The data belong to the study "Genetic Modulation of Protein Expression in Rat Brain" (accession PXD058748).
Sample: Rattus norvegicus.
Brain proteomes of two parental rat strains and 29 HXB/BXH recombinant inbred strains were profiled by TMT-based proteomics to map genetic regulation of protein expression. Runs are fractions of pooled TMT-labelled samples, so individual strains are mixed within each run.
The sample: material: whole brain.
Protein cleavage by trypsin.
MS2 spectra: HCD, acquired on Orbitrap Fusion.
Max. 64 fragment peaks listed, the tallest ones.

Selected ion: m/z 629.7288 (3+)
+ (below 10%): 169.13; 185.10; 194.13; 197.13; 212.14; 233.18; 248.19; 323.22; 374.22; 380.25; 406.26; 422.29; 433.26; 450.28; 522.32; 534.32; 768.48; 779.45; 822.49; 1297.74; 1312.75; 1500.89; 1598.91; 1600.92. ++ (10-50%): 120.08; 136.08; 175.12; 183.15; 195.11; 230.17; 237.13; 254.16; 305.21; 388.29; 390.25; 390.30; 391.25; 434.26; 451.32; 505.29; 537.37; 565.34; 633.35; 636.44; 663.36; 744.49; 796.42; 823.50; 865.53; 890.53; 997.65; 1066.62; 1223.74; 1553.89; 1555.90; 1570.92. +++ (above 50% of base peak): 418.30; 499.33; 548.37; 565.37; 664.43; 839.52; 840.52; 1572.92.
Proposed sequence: [+304.2071]-LFVPEPRPVPK[+304.2071] [99%]
Theoretical neutral mass: 1886.1639 Da
Cleavages seen: 7 of 10
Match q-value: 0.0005
Order not fixed by the main ion series: P4-E5, P6-R7, P8-V9
Assigned peaks: 120.08 [immonium F], 305.21 [cleaved tag], 390.30 [a1], 418.30 [b1], 450.28 [int. PRPV], 451.32 [y1], 499.33 [y6(2+)], 537.37 [a2], 548.37 [y2], 565.37 [b2], 636.44 [a3], 664.43 [b3], 744.49 [y4], 890.53 [b5], 997.65 [y6], 1223.74 [y8]